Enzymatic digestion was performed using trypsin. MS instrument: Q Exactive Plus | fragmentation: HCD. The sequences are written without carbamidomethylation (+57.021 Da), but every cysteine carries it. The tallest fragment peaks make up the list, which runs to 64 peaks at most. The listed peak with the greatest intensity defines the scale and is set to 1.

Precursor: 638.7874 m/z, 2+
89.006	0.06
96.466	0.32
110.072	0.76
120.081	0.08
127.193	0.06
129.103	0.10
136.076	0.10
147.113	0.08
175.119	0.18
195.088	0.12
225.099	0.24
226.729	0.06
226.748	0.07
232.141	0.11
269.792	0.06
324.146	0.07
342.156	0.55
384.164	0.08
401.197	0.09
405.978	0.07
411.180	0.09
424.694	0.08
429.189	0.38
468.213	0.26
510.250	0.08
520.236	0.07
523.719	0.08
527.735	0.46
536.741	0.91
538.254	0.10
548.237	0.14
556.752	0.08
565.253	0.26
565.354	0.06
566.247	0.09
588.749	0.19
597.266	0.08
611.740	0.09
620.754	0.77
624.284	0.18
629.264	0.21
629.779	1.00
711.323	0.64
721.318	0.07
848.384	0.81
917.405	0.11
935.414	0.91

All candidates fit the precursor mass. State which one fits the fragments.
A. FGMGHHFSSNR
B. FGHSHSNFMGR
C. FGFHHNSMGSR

It is B, FGHSHSNFMGR. Ion types: b and y; matched: 3 for A, 14 for B and 3 for C.

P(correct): 99%
Assignments:
175.12,y(1)
232.14,y(2)
510.25,y(4)
711.32,y(6)
848.38,y(7)
424.69,y(7)++
935.41,y(8)
468.21,y(8)++
536.74,y(9)++
565.25,y(10)++
342.16,b(3)
429.19,b(4)
566.25,b(5)
384.16,b(7)++
917.41,y(8)-H2O
527.74,y(9)-H2O++
324.15,b(3)-H2O
411.18,b(4)-H2O
548.24,b(5)-H2O
401.20,a(4)
538.25,a(5)
629.78,parent-H2O++
195.09,internal-GH
225.10,internal-HS
110.07,immonium H
120.08,immonium F